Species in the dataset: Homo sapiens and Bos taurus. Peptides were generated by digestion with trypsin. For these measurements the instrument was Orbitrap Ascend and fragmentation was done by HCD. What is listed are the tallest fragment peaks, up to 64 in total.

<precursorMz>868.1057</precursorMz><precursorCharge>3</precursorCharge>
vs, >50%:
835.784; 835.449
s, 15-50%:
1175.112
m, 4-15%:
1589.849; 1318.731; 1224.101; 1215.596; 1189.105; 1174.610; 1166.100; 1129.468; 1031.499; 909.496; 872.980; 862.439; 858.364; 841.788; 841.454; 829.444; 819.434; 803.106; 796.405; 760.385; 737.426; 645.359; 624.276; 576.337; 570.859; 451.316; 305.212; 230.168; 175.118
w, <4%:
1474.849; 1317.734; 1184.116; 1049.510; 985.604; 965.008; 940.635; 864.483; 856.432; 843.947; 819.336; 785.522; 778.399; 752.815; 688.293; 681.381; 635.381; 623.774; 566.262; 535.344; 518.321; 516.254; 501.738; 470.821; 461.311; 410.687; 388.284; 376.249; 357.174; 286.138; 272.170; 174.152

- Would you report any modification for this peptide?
  Yes (a TMTpro tag on the N-terminus, phosphorylation on S3, a TMTpro tag on K14 and a TMTpro tag on K15).

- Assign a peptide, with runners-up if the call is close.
  (tmtpro)-RDS(ph)DGVDGFEAEGK(tmtpro)K(tmtpro)
How sure: secure, 99%

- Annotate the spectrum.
  y1	451.316
y3	940.635
y3 2+	470.821
y4 2+	535.344
y5 2+	570.859
y6 2+	635.381
y8 2+	737.426
y11 2+	872.980
b1	461.311
b2	576.337
b4	858.364
b7	1129.468
y13-H3PO4 2+	965.008
b3-H3PO4	645.359
b4-H3PO4	760.385
b7-H3PO4	1031.499
b7-H3PO4 2+	516.254
prec-H3PO4 3+	835.449
prec-NH3 3+	862.439
intact tag	305.212
prec-H3PO4 3+ isotope	835.784

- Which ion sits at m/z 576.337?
  What appears at m/z 576.337 is b2, namely the first 2 residues (RD), charge 1+.

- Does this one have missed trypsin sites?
  2 skipped, after R1 and K14.

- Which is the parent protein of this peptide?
  Zinc finger RNA-binding protein (ZFR, Q96KR1, Homo sapiens), residues 1052 to 1066 (shared; other genes: 1).